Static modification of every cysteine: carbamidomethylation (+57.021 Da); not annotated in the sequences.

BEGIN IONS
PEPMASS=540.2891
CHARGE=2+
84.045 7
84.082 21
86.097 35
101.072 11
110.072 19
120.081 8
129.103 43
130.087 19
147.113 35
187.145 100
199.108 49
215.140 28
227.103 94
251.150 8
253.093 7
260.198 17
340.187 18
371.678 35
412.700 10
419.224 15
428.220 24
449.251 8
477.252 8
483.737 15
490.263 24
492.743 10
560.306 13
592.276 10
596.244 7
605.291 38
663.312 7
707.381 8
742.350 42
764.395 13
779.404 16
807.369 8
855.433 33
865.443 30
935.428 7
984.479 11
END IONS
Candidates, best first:
#1 TLTGFGAGDIK (0.99)
PTMs: none
Chemical formula: C48H78N12O16
Monoisotopic mass: 1078.5659 Da
Error: -2.1 ppm
Cleavages seen: 5 of 10
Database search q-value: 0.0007
Protein: Alpha-1,4 glucan phosphorylase (SMACR_09126, A0A8S8ZGG3)
Taxon: Sordaria macrospora
Measured neutral mass: 1078.564 Da
Fragment matches:
m/z 187.15: a2
m/z 129.10: y1-H2O
m/z 86.10: Imm-L/I
m/z 147.11: y1
m/z 865.44: y9
m/z 215.14: b2
m/z 84.08: Imm-K-NH3
m/z 130.09: y1-NH3
m/z 260.20: y2
m/z 764.40: y8
m/z 560.31: y6
m/z 120.08: Imm-F

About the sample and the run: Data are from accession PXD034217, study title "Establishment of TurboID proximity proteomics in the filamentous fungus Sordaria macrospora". Species sampled: Sordaria macrospora. Recorded for this sample: material: mycelium; medium: Sordaria Westergaard's medium with 50 nM biotin and 40 mg/L arginine; time: 4 days growth; treatment: biotin boost 10 µM, 30 min; extract: biotin affinity purification (Strep-Tactin). Digest: trypsin. Recorded on Q Exactive HF. Fragment peaks have been charge-reduced to 1+ wherever their charge could be determined.